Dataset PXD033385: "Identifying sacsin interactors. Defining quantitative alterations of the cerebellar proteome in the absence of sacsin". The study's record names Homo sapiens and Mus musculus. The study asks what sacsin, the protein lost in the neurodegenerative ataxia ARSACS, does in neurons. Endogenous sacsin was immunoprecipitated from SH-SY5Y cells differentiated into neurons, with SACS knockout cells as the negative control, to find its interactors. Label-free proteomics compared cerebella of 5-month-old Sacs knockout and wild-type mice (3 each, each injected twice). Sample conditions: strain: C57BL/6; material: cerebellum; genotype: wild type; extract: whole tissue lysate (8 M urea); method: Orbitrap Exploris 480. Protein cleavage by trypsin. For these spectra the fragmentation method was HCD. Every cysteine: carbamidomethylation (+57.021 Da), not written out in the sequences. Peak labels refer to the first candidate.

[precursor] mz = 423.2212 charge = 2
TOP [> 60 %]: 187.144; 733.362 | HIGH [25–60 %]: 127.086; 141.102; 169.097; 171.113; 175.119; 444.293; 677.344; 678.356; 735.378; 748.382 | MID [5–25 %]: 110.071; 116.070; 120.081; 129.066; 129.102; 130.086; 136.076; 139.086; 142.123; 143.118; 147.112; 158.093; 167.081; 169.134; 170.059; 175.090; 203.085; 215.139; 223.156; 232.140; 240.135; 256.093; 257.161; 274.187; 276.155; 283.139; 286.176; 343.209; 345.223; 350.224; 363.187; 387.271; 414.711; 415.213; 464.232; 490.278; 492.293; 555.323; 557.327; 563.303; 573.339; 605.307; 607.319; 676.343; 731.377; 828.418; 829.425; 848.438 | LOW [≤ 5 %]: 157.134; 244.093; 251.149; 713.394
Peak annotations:
- y1-H2O, 129.102
- y1-NH3, 130.086
- a2, 141.102
- y1, 147.112
- b2, 169.097
- y2, 276.155
- b3, 283.139
- y3, 363.187
- p-NH3++, 414.711
- y4, 464.232
- y5, 563.303
- y6, 677.344
- y7, 748.382
First choice: PANVTSEK
P(correct): 99%
Mods: none | Elemental formula: C35H60N10O14 | Intensity explained: 22% | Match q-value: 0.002 | From protein: 3-hydroxyacyl-CoA dehydrogenase type-2 (Hsd17b10, O08756) | Location: 62-69 | Taxon: Mus musculus | Residues the ladder does not order: none